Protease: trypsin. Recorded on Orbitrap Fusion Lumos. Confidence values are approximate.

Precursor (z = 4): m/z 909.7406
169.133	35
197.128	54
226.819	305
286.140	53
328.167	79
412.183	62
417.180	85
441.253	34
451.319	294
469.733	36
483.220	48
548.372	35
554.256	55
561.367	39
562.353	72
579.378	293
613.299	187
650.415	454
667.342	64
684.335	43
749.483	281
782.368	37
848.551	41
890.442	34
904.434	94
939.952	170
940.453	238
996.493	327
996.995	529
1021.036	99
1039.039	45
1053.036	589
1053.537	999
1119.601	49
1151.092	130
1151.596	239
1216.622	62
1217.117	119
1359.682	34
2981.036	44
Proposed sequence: (tmtpro)-EQM(ox)SAAGFTLAGADHAIIPVMLGDAVVAQK(tmtpro)
Confidence: fairly high
Lower-ranked matches: n/a
Modifications: a TMTpro tag on the N-terminus, oxidation on M3 and a TMTpro tag on K30 | Formula: C148[13C]14H265N37[15N]4O48S2 | Matched intensity: 85% | Bond coverage: 11 of 29 | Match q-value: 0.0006 | Residues whose order the peaks leave open: E1-H15, P19-V20, L22-A25
Ion assignments: y1 = 451.319 | y2 = 579.378 | y3 = 650.415 | y4 = 749.483 | y5 = 848.551 | b15^2+ = 904.434 | b16^2+ = 939.952 | b17^2+ = 996.493 | b18^2+ = 1053.036 | b20^2+ = 1151.092 | b21^2+ = 1216.622 | y2-H2O = 561.367 | y2-NH3 = 562.353 | internal PV-CO = 169.133 | internal PV = 197.128 | internal LGD = 286.140 | internal PVM = 328.167 | internal MLGD = 417.180 | internal IPVM = 441.253 | internal PVMLGD = 613.299 | b16^2+ 13C = 940.453 | b17^2+ 13C = 996.995 | b18^2+ 13C = 1053.537 | b20^2+ 13C = 1151.596 | b21^2+ 13C = 1217.117